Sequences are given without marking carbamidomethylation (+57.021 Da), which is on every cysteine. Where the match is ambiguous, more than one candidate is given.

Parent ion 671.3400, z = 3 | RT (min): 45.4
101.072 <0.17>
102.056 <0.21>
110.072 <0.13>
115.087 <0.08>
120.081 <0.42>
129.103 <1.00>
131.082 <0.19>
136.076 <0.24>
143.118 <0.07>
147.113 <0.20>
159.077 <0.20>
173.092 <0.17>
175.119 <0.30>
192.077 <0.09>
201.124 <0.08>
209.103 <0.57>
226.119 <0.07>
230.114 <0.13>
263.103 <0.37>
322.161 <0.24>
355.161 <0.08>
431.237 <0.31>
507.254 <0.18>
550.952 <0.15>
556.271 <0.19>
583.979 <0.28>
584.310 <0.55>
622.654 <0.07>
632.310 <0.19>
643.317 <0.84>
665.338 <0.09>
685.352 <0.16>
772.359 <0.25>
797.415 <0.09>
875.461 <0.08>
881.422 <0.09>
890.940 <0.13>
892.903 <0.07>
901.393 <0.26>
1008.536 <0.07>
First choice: FDVGPKEKPLEEPDAQGR
Confidence: 99%
Alternatives: none close
Modifications: none
Elemental formula: C88H138N24O30
Cleavages seen: 10 of 17
Protein match: Death-inducer obliterator 1 (DIDO1, Q9BTC0)
Position in protein: 2091-2108
Taxon: Homo sapiens
Precursor neutral mass: 2010.998 Da
Residues whose order the peaks leave open: F1-D2, P5-K8, P9-L10, P13-D14, A15-Q16
Interpreted peaks:
101.072  Imm-Q
102.056  Imm-E
120.081  Imm-F
175.119  y1
263.103  b2
322.161  y6 2+
431.237  y4
550.952  y15 3+
556.271  y10 2+
583.979  y16 3+
584.310  y16 3+ isotope
643.317  y6
665.338  p-H2O 3+
685.352  b12 2+
772.359  y7
797.415  y14 2+
875.461  y16 2+
890.940  b16 2+
901.393  y8

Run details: The sample was obtained from Homo sapiens. The peptides come from proteins digested with trypsin. Precursor fragmentation: HCD.